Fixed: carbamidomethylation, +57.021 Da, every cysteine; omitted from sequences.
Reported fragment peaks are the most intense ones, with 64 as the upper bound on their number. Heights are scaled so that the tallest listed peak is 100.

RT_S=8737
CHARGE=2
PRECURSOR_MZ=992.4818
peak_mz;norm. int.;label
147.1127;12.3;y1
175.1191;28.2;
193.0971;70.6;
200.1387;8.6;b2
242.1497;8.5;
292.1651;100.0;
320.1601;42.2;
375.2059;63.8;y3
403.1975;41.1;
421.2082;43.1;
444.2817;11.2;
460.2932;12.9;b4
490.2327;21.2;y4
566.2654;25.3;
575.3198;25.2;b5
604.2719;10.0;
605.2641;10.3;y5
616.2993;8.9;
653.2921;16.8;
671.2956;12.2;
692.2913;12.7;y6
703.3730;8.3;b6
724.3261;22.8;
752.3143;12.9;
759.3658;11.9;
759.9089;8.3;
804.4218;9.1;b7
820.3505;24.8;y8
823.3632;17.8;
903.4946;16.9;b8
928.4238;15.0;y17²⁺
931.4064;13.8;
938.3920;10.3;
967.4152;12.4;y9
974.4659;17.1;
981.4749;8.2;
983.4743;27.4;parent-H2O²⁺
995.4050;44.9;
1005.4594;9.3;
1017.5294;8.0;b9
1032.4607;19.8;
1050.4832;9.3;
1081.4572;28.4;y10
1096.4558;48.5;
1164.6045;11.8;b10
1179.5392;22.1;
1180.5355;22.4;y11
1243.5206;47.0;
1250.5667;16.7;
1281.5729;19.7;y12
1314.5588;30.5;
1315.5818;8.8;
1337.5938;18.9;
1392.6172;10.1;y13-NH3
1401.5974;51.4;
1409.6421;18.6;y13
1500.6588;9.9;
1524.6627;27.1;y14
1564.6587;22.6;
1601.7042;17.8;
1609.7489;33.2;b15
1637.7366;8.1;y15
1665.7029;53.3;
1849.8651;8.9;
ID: KAFIDQTVNFGASDDPMK 0.99
Modified residues: none
Precursor mass error: +4.2 ppm
Intensity explained: 32%
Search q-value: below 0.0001
Residues whose order the peaks leave open: G11-A12, P16-M17

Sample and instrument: Sample details: organism: Synechococcus; treatment: cyanophage infection. Digestion was done with trypsin. Acquisition details: instrument Q Exactive, fragmentation HCD.